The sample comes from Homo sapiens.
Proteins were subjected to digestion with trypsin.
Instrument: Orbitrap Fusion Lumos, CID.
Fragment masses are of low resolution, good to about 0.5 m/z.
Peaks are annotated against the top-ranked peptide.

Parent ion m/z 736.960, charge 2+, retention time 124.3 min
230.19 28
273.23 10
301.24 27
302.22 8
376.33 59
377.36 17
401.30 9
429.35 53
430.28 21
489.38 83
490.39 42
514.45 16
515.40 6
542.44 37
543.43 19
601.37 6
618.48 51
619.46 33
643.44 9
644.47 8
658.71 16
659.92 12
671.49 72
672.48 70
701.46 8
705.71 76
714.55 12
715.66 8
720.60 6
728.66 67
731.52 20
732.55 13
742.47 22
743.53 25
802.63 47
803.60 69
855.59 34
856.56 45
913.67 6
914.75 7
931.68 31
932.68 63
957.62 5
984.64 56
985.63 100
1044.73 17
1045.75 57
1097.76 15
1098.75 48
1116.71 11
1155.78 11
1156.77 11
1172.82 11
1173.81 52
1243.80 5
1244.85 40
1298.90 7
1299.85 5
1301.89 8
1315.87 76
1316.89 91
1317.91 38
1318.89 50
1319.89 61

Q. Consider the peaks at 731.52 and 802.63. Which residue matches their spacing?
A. Gap 71.11: alanine (A), residue mass 71.04.

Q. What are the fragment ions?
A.
ion	m/z
y1	376.33
y2	489.38
y3	618.48
y4	731.52
y5	802.63
y6	931.68
y7	1044.73
y8	1172.82
b1	301.24
b2	429.35
b3	542.44
b4	671.49
b5	742.47
b6	855.59
b7	984.64
b8	1097.76
y3-NH3	601.37
y6-H2O	913.67
y6-NH3	914.75
y8-NH3	1155.78
a1	273.23
a2	401.30
a3	514.45
a4	643.44
y4-NH3 or a5	714.55
y1 13C	377.36
b2 13C	430.28

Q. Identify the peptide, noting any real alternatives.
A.
1) [TMT6plex]-AQLEALELK[TMT6plex], near certain, 99%

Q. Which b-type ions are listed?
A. b1, b2, b3, b4, b5, b6, b7 and b8.